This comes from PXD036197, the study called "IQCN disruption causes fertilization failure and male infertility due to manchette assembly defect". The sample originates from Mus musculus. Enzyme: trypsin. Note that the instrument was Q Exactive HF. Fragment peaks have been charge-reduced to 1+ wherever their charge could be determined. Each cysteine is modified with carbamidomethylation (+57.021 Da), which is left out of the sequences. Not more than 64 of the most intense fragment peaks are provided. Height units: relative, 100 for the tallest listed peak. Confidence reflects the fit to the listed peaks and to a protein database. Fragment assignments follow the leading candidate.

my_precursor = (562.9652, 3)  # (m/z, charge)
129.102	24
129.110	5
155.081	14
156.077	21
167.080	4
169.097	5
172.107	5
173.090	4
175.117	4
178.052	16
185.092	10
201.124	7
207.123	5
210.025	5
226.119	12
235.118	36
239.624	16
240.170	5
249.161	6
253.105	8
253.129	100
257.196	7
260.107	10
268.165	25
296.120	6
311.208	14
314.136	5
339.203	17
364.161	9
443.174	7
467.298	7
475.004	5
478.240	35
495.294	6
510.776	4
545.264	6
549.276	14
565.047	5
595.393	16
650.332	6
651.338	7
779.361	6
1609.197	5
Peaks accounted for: 129.102 b2(2+), 155.081 int. PG, 156.077 y1, 167.080 int. PS-18, 169.097 int. AP, 173.090 int. TA, 185.092 int. PS, 226.119 int. PQ, 235.118 y2-18, 239.624 y4(2+), 240.170 b2-17, 253.129 y2, 257.196 b2, 268.165 int. PGL, 314.136 int. PSE, 339.203 int. PGLA, 364.161 y3-17, 443.174 int. PSEE, 478.240 y4, 510.776 b10-17(2+), 549.276 y5, 595.393 b6, 650.332 y6, 779.361 y7
Interpretation: KKPGLAPSEETAPQPH
Posterior probability: 99%
Alternative assignments: none in contention
Modified residues: none | Precursor mass error: +0.1 ppm | Backbone bonds with an ion: 8 of 15 | Protein's organism: Mus musculus | Neutral mass: 1685.874 Da | Cleavage: one end was not made by the enzyme | Order taken from the database: P3-A6, P7-E9, P13-Q14